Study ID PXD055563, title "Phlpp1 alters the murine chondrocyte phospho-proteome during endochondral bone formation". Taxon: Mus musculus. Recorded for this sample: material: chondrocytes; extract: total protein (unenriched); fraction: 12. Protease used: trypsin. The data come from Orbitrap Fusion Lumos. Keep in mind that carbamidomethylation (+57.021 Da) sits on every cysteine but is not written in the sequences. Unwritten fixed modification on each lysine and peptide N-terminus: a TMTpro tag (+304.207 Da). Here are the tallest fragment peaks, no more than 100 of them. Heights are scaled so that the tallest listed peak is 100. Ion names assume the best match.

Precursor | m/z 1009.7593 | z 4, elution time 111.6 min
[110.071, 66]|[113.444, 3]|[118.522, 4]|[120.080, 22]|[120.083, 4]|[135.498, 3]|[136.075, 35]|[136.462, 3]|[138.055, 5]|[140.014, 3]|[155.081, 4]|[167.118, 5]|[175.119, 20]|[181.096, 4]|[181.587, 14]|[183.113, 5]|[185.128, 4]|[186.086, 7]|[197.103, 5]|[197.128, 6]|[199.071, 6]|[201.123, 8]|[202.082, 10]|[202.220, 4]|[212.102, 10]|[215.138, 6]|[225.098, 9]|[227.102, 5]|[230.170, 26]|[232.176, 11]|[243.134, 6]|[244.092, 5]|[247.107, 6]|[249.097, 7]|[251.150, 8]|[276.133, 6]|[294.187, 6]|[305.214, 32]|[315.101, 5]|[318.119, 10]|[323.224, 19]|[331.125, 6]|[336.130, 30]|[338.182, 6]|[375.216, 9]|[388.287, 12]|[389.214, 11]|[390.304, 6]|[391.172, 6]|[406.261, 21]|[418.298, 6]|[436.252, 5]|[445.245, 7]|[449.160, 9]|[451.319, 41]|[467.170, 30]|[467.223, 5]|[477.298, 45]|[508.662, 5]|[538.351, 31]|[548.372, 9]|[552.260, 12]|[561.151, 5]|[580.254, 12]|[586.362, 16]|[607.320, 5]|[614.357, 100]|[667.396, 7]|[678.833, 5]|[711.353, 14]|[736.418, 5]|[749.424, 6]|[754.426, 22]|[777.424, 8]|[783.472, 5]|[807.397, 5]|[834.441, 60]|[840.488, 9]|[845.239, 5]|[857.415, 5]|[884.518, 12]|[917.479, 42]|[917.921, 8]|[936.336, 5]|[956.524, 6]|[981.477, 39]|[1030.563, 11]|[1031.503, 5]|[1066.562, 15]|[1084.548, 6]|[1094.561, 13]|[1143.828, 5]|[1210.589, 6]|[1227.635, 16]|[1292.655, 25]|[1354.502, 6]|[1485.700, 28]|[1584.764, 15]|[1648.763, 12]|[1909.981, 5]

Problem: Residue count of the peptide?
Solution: It contains 30 residues.

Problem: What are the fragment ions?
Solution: {"451.319": "y1 +K", "538.351": "y2 +S", "667.396": "y3 +E", "754.426": "y4 +S", "1084.548": "y7 +SNE", "406.261": "b1 +T", "477.298": "b2 +A", "614.357": "b3 +H", "777.424": "b4 +Y", "389.214": "b4 2+", "834.441": "b5 +G", "981.477": "b6 +M(ox)", "1094.561": "b7 +L", "678.833": "b9 2+ +FD", "1485.700": "b10 +E", "1648.763": "b11 +Y", "736.418": "y4-H2O", "917.479": "b6-CH4SO", "1030.563": "b7-CH4SO", "1292.655": "b9-CH4SO", "1584.764": "b11-CH4SO", "586.362": "a3", "749.424": "a4", "1066.562": "a7", "183.113": "int(LS-H2O)", "185.128": "int(AL)", "186.086": "int(QG)", "197.103": "int(SH-CO)", "201.123": "int(LS)", "202.082": "int(SN)", "215.138": "int(LE-CO)", "225.098": "int(SH)", "243.134": "int(LE)", "244.092": "int(NE)", "251.150": "int(HL)", "331.125": "int(SNE)", "338.182": "int(LSH)", "467.223": "int(SHLE)", "110.071": "Imm-H", "120.080": "Imm-F", "136.075": "Imm-Y", "305.214": "tag ion"}

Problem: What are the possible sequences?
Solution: TAHYGM(ox)LFDEYQGLSHLEALEILSNESESK (confidence 0.99)

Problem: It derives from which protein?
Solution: Protein Noxp20 (Fam114a1, Q9D281), residues 287 to 316.

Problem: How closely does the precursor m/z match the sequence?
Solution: By calculation the m/z is 1009.7590, which means an error of +0.3 ppm.

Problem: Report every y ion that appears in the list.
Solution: y1, y2, y3, y4 and y7.

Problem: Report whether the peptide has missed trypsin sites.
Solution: None were missed.